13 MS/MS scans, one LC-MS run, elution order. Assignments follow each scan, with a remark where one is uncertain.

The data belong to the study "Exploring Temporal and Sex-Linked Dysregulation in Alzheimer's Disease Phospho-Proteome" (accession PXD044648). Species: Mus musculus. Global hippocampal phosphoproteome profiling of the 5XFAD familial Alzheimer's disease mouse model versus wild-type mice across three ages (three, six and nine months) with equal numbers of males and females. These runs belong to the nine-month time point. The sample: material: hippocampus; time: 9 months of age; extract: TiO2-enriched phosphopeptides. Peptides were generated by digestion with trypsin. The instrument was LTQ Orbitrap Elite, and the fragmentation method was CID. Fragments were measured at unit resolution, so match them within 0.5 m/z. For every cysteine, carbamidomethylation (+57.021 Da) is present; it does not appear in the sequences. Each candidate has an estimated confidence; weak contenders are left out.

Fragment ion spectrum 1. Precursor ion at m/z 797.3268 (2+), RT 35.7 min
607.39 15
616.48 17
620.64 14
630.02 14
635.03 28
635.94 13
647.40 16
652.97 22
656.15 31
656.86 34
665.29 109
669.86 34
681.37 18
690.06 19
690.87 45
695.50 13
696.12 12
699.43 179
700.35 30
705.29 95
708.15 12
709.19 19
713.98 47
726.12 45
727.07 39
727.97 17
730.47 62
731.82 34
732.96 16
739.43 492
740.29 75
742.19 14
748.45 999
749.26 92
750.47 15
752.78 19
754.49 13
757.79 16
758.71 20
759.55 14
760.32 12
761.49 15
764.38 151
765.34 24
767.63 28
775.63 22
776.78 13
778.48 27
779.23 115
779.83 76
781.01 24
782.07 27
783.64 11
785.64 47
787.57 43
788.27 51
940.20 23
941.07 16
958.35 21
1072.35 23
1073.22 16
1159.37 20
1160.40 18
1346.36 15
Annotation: {"y13-H2O++ or y13-NH3++": 705.29, "y13++": 713.98, "precursor-H3PO4++": 748.45, "precursor-H2O++": 788.27, "y8-NH3": 958.35, "y9": 1072.35, "y9 isotope": 1073.22, "y10": 1159.37}
First choice: S(ph)PAVSPSKTS(ph)EDTK [45%]; else S(ph)PAVSPSKTSEDT(ph)K [20%]; else S(ph)PAVSPSKT(ph)SEDTK [20%]
The peaks do not settle the modification site.
Protein: Beta-adducin (Add2, Q9QYB8); Location: 614-627

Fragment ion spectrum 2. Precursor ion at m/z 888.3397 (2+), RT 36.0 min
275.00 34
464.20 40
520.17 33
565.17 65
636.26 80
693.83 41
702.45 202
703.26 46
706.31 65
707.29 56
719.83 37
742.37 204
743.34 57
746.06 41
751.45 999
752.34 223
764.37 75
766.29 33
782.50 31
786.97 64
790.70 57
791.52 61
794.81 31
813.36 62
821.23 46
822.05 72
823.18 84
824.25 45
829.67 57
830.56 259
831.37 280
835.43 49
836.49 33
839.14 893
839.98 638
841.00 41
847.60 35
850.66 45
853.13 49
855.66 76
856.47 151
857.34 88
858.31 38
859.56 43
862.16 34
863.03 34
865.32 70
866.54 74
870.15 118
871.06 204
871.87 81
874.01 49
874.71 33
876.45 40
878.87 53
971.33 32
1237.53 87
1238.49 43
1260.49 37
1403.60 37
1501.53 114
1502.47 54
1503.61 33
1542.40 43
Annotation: {"b2": 275.00, "y4": 464.20, "y5": 565.17, "y6 or b5": 636.26, "y14-H3PO4++": 702.45, "y7": 707.29, "y14-H2O++": 742.37, "y14++": 751.45, "y8": 764.37, "b6-NH3": 766.29, "y15-H3PO4++": 782.50, "b7-H3PO4": 813.36, "y15++": 831.37, "precursor-H3PO4++": 839.14, "y9": 865.32, "b9-H3PO4": 971.33, "y12": 1237.53, "y12 isotope": 1238.49, "y14-H3PO4": 1403.60, "y14": 1501.53, "y14 isotope": 1502.47, "b14": 1542.40}
First choice: NCPS(ph)PM(ox)QTGAATDDSK [90%]
Formula: C65H107N20O32PS2; Mass error: +6.1 ppm; Protein: ELAV-like protein 4 (Elavl4, Q61701); Location: 35-50

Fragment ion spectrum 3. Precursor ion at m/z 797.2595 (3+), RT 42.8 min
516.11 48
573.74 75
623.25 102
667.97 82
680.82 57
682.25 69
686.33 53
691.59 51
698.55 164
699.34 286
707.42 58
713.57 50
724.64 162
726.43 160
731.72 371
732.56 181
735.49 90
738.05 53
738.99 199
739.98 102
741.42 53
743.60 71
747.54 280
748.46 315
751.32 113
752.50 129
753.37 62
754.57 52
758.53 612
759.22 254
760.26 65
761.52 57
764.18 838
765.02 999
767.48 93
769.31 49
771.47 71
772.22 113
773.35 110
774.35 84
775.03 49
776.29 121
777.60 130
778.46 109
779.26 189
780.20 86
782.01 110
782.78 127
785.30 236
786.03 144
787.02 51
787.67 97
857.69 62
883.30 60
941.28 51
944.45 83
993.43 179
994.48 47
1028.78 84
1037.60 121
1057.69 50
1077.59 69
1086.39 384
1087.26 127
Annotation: {"b14-H3PO4++": 748.46, "y12++": 751.32, "precursor-H3PO4+++": 765.02, "y6-H2O": 779.26, "y6-H2O isotope": 780.20, "y16-H3PO4++": 944.45, "y16++ or b10-H3PO4": 993.43, "y18++": 1086.39}
First choice: AFGES(ph)STESDEDEEEGCS(ph)HK [40%]; else AFGESS(ph)TESDEDEEEGCS(ph)HK [25%]; else AFGESST(ph)ESDEDEEEGCS(ph)HK [10%]
The peaks do not settle the modification site.

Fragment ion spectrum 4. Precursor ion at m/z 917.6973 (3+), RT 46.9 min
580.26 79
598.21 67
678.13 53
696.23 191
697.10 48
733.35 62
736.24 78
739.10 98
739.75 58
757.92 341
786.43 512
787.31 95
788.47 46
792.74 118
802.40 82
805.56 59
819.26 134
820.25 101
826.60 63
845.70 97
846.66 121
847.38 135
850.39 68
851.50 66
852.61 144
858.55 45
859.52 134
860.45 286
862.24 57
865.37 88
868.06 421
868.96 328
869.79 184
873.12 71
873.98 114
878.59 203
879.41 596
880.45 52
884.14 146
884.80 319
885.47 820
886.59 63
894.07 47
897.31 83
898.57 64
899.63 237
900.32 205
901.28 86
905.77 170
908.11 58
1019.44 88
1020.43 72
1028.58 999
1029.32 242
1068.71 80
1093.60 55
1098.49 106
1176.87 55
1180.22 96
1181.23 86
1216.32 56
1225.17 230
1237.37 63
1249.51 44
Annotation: {"b6-H3PO4": 598.21, "b6-H2O": 678.13, "b6": 696.23, "b6 isotope": 697.10, "y7": 733.35, "y14++": 757.92, "y15++": 786.43, "y16++": 850.39, "y8": 862.24, "precursor-H3PO4+++": 885.47, "b9-H3PO4": 897.31, "y20++": 1028.58, "b11": 1180.22, "b11 isotope": 1181.23, "b12": 1237.37, "y11": 1249.51}
First choice: NST(ph)PSEPDSGQGPPAEEEEGEEEAAK [50%]; else NS(ph)TPSEPDSGQGPPAEEEEGEEEAAK [30%]; else NSTPS(ph)EPDSGQGPPAEEEEGEEEAAK [10%]
The peaks do not settle the modification site.
Protein: Hepatoma-derived growth factor (Hdgf, P51859); Location: 198-223

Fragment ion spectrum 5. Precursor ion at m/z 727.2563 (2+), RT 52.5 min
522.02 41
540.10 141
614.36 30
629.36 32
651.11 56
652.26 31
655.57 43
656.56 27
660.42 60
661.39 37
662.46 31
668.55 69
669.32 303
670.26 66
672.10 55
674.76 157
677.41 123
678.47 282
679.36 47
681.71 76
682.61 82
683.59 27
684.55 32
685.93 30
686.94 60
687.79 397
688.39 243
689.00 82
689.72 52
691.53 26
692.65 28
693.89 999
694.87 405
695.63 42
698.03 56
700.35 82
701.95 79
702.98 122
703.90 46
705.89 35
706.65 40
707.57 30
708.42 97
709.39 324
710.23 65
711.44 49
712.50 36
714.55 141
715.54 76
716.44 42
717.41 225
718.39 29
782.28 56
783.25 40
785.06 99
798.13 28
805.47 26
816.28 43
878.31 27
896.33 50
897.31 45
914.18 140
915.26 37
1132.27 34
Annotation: {"y5 or b5-H2O": 540.10, "y6-H2O": 651.11, "y6-H2O isotope": 652.26, "y6": 669.32, "y6 isotope": 670.26, "b6": 672.10, "precursor-H3PO4++": 678.47, "y7": 782.28, "b7": 785.06, "b8-H3PO4": 816.28, "y8-H2O": 878.31, "b8": 914.18, "b8 isotope": 915.26, "b10": 1132.27}
First choice: DSS(ph)STNLESMDTS [35%]; else DS(ph)SSTNLESMDTS [25%]; else DSSS(ph)TNLESMDTS [25%]
The peaks do not settle the modification site.
Protein: Cullin-associated NEDD8-dissociated protein 1 (Cand1, Q6ZQ38); Location: 1218-1230

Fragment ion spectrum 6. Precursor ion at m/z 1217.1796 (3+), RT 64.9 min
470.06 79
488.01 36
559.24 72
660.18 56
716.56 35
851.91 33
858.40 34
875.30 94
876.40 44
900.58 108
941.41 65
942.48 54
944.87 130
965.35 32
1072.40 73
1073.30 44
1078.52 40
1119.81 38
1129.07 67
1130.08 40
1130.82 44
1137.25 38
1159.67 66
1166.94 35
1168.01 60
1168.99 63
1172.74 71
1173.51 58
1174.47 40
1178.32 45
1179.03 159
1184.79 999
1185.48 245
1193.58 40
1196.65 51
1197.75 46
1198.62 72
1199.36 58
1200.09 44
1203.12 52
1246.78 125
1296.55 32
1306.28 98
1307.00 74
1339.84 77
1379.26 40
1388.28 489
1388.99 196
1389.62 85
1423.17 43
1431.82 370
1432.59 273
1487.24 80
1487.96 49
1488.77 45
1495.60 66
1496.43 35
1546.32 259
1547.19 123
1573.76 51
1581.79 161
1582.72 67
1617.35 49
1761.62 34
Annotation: {"y7": 716.56, "y10": 941.41, "b20++ or b21-H3PO4++": 944.87, "b23++": 1072.40, "b24++": 1129.07, "b26-H3PO4++": 1137.25, "y28-H3PO4++": 1179.03, "precursor-H3PO4+++": 1184.79, "b13-H3PO4": 1185.48, "b12": 1196.65, "b12 isotope": 1197.75, "b30-H3PO4++": 1306.28, "b32-H2O++": 1423.17, "b32++": 1431.82}
First choice: AESSAATQS(ph)PSVSSSSSGAEPSALGGGGGS(ph)PGACPALGAK [25%]; else AESS(ph)AATQSPSVSSSSSGAEPSALGGGGGS(ph)PGACPALGAK [5%]; else AES(ph)SAATQSPSVSSSSSGAEPSALGGGGGS(ph)PGACPALGAK [5%]; else AESSAAT(ph)QSPSVSSSSSGAEPSALGGGGGS(ph)PGACPALGAK [5%]
The peaks do not settle the modification site.

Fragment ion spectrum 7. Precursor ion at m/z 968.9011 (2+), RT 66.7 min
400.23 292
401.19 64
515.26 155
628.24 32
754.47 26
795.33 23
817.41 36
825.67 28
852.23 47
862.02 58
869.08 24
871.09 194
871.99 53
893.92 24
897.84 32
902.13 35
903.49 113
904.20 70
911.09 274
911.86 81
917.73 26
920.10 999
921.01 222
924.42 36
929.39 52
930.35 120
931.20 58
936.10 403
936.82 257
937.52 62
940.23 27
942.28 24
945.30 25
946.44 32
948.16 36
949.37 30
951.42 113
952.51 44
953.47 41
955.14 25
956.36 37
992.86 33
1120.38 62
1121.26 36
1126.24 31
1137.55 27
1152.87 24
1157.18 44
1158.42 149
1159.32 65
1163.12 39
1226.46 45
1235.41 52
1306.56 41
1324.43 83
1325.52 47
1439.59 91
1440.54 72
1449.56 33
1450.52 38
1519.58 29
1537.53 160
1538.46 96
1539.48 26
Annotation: {"y3": 400.23, "y3 isotope": 401.19, "y4": 515.26, "y5": 628.24, "y7-H3PO4": 754.47, "y6": 795.33, "b8": 817.41, "y7": 852.23, "precursor-H3PO4++": 920.10, "a9": 956.36, "y9": 1120.38, "y9 isotope": 1121.26, "y10-H3PO4": 1137.55, "y10": 1235.41, "b13-H3PO4": 1324.43, "b13-H3PO4 isotope": 1325.52, "b14-H3PO4": 1439.59, "b14-H3PO4 isotope": 1440.54, "y12": 1449.56, "b14-H2O": 1519.58, "b14": 1537.53, "b14 isotope": 1538.46}
First choice: SSLAETLDS(ph)TGS(ph)LDPQR [85%]; else SSLAETLDST(ph)GS(ph)LDPQR [15%]
The peaks do not settle the modification site.
Formula: C72H123N21O37P2; Mass error: +0.6 ppm; Protein: Solute carrier family 23 member 2 (Slc23a2, Q9EPR4); Location: 70-86

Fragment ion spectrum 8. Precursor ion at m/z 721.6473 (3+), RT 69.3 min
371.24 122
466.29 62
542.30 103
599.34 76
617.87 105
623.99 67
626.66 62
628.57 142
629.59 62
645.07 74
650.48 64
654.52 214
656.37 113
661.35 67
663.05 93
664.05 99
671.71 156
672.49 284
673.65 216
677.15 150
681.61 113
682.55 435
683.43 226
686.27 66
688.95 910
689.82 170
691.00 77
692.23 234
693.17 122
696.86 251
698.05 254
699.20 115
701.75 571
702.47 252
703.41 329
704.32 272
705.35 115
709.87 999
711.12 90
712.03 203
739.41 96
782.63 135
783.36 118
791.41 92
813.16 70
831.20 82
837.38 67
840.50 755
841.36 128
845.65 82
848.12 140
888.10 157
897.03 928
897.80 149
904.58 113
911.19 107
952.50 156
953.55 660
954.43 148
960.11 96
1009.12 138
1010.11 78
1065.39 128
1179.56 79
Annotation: {"b4": 371.24, "b5-H2O": 466.29, "b6": 599.34, "b13-H3PO4++": 617.87, "b7": 686.27, "precursor-H3PO4+++": 688.95, "b14-H3PO4++ or y12-H2O++": 701.75, "y13++": 739.41, "y15-H3PO4++": 791.41, "y7-H2O": 813.16, "y7": 831.20, "b16++": 837.38, "y15++": 840.50, "y16-H3PO4++": 848.12, "y16++": 897.03, "y17-H3PO4++": 904.58, "b18++": 952.50, "y17++": 953.55, "b19-H3PO4++": 960.11, "b19++": 1009.12}
First choice: GSIILDSGHLS(ph)TAS(ph)SSDDLK [15%]; else GSIILDSGHLST(ph)AS(ph)SSDDLK [15%]; else GSIILDSGHLST(ph)ASSS(ph)DDLK [10%]; else GSIILDSGHLSTAS(ph)SS(ph)DDLK [10%]
The peaks do not settle the modification site.

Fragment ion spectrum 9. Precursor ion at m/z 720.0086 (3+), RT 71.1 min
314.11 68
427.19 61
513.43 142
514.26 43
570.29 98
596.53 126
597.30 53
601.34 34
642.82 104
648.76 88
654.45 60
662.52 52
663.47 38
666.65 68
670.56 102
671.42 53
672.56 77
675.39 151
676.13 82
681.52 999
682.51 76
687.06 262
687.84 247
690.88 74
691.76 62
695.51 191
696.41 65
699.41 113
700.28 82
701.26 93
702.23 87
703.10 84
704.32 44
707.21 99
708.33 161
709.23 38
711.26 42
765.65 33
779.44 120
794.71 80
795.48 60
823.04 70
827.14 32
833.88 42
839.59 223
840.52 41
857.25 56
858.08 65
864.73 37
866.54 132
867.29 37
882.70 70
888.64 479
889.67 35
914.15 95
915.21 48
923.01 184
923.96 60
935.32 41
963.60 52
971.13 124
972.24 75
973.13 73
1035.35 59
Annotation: {"b3": 314.11, "b4": 427.19, "y10++": 513.43, "y6": 570.29, "b6": 601.34, "b13-H3PO4++": 681.52, "y7": 699.41, "y14++": 779.44, "b15-H3PO4++ or b14++": 794.71, "y15++": 823.04, "y16++": 866.54, "y17-H2O++": 914.15, "y17++": 923.01, "b18++": 971.13}
First choice: TLVLSSS(ph)PTS(ph)PTQEPLAAAK [75%]; else TLVLSSS(ph)PT(ph)SPTQEPLAAAK [10%]; else TLVLSSSPT(ph)S(ph)PTQEPLAAAK [5%]
The peaks do not settle the modification site.
Protein: Rab-3A-interacting protein (Rab3ip, Q68EF0); Location: 209-228

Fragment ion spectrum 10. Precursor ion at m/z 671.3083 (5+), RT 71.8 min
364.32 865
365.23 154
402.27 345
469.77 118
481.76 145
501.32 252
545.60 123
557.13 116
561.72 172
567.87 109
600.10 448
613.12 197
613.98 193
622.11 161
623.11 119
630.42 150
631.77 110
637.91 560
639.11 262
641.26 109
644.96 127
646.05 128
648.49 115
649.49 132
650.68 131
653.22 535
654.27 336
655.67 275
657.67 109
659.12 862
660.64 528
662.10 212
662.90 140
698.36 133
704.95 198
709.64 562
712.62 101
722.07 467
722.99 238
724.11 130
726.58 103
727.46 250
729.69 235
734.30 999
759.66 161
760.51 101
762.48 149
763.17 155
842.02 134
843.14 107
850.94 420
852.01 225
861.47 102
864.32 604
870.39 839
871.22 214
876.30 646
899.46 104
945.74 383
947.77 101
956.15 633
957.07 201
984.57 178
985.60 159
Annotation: {"y6++": 364.32, "y3": 402.27, "y4": 501.32, "y5": 630.42, "y6": 727.46, "b16++": 850.94, "b9": 876.30, "b17++": 899.46, "b18++": 956.15}
First choice: LDGETASDSES(ph)RAETAPLPTSVDDTPEVLNR [30%]; else LDGETAS(ph)DSESRAETAPLPTSVDDTPEVLNR [20%]; else LDGETASDS(ph)ESRAETAPLPTSVDDTPEVLNR [10%]; else LDGET(ph)ASDSESRAETAPLPTSVDDTPEVLNR [10%]
The peaks do not settle the modification site.

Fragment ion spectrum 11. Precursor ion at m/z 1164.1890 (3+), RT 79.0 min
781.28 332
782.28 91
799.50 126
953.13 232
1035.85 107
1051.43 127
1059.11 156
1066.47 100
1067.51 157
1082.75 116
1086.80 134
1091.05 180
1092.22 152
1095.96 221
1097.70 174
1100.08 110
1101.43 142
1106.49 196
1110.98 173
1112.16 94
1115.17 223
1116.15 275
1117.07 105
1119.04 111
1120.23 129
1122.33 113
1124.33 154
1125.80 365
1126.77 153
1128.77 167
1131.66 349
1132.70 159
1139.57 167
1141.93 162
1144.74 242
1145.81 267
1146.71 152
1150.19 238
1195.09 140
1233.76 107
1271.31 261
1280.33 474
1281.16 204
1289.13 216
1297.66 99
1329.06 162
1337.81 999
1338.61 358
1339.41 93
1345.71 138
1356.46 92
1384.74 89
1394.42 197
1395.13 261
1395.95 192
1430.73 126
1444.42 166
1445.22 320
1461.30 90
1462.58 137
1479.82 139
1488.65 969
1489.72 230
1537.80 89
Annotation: {"y7": 781.28, "y7 isotope": 782.28, "b8-H2O": 799.50, "y17++": 953.13, "y19++": 1059.11, "precursor-H3PO4+++": 1131.66, "y24++": 1280.33, "y25++": 1337.81, "y26++": 1394.42, "y28++ or y29-H3PO4++": 1488.65, "y29++": 1537.80}
First choice: TVTDVSTIDGNAAELVS(ph)GRPLSDTTEPSS(ph)PEGK [25%]; else TVTDVSTIDGNAAELVSGRPLS(ph)DTTEPSS(ph)PEGK [20%]; else TVTDVSTIDGNAAELVSGRPLSDT(ph)TEPSS(ph)PEGK [10%]; else TVTDVSTIDGNAAELVSGRPLSDTT(ph)EPSS(ph)PEGK [5%]
The peaks do not settle the modification site.

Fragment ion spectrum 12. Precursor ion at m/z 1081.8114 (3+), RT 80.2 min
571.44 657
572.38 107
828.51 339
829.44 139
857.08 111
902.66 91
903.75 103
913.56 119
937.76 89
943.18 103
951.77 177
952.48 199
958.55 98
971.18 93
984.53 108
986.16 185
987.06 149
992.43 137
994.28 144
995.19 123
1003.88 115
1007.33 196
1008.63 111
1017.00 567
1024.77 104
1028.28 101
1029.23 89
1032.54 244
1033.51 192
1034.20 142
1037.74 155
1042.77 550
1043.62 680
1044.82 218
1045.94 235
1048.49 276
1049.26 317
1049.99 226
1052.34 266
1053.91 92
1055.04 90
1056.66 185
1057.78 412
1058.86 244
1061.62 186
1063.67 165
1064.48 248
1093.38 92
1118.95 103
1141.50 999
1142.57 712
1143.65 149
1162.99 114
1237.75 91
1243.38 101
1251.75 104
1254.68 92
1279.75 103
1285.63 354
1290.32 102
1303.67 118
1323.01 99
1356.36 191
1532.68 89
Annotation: {"y10++": 571.44, "y7": 828.51, "y7 isotope": 829.44, "y15++": 857.08, "y16++": 913.56, "y17++": 971.18, "b9": 1007.33, "precursor-H3PO4+++": 1049.26, "y19++": 1118.95, "y10": 1141.50, "y10 isotope": 1142.57, "y11": 1254.68, "b11-H2O": 1285.63, "b11": 1303.67}
First choice: ATT(ph)PQLTDVS(ph)EDLDQQSLPSEPEEALNR [55%]; else AT(ph)TPQLTDVS(ph)EDLDQQSLPSEPEEALNR [15%]; else ATTPQLT(ph)DVS(ph)EDLDQQSLPSEPEEALNR [15%]
The peaks do not settle the modification site.

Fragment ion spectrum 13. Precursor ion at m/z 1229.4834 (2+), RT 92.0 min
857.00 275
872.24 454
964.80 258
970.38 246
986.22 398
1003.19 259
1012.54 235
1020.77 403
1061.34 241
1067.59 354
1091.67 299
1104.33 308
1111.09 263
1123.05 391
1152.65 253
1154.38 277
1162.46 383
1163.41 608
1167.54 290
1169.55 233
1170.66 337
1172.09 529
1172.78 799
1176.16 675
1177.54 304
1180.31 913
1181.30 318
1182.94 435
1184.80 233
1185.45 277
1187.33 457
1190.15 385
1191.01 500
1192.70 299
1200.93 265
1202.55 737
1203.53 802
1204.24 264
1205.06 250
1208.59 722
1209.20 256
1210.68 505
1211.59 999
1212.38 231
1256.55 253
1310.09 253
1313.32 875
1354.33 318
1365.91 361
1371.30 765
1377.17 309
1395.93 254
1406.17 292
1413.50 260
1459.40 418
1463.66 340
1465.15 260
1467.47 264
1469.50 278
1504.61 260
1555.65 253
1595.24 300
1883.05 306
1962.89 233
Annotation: {"b11": 1163.41, "precursor-H3PO4++": 1180.31, "b13-H3PO4": 1413.50}
First choice: EETEGNESSEAT(ph)S(ph)PVNAIYSLA [15%]; else EETEGNES(ph)SEATS(ph)PVNAIYSLA [10%]; else EETEGNES(ph)SEAT(ph)SPVNAIYSLA [10%]; else EETEGNESS(ph)EATS(ph)PVNAIYSLA [5%]
The peaks do not settle the modification site.